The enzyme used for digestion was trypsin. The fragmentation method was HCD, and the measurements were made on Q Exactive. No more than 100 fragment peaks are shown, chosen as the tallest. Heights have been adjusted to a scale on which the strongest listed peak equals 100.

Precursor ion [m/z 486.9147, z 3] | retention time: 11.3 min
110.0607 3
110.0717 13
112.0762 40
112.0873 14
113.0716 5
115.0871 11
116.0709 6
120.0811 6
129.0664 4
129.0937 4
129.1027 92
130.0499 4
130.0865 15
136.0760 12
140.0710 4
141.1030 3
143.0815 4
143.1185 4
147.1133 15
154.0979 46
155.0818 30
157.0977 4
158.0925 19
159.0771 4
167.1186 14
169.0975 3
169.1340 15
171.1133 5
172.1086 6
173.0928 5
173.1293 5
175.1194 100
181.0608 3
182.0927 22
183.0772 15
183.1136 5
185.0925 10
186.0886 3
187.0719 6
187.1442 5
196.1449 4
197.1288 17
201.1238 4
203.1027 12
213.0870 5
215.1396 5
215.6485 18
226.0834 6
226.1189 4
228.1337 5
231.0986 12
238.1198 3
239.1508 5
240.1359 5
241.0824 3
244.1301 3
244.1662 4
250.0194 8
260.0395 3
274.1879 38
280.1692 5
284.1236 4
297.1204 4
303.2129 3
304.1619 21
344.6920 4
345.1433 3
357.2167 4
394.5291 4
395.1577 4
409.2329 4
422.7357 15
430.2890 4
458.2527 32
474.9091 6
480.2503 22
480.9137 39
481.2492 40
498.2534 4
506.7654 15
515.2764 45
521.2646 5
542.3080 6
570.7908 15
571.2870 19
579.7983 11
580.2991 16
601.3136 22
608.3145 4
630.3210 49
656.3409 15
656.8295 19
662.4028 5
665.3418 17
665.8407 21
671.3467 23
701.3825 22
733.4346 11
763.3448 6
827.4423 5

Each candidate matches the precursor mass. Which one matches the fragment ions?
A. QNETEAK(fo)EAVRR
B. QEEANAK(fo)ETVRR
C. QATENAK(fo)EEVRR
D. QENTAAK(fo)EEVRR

C
Compare the matched b and y ions: 4 for A, 5 for B, 11 for C and 9 for D.

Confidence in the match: 0.90
Ion assignments: 112.0873 [imm R-NH3] | 158.0925 [y1-NH3] | 172.1086 [a2] | 175.1194 [y1] | 182.0927 [b2-H2O] | 183.0772 [b2-NH3] | 215.6485 [y3 2+] | 280.1692 [y4 2+] | 284.1236 [b3-NH3] | 344.6920 [y5 2+] | 345.1433 [internal-TEN] | 422.7357 [y6 2+] | 430.2890 [y3] | 458.2527 [y7 2+] | 480.9137 [precursor-H2O 3+] | 481.2492 [precursor-H2O 3+ 13C] | 506.7654 [y8-NH3 2+] | 515.2764 [y8 2+] | 542.3080 [y4-NH3] | 570.7908 [y9-H2O 2+] | 571.2870 [y9-NH3 2+] | 579.7983 [y9 2+] | 630.3210 [y10 2+] | 656.8295 [y11-H2O 2+] | 665.8407 [y11 2+] | 671.3467 [y5-NH3] | 827.4423 [y6-NH3]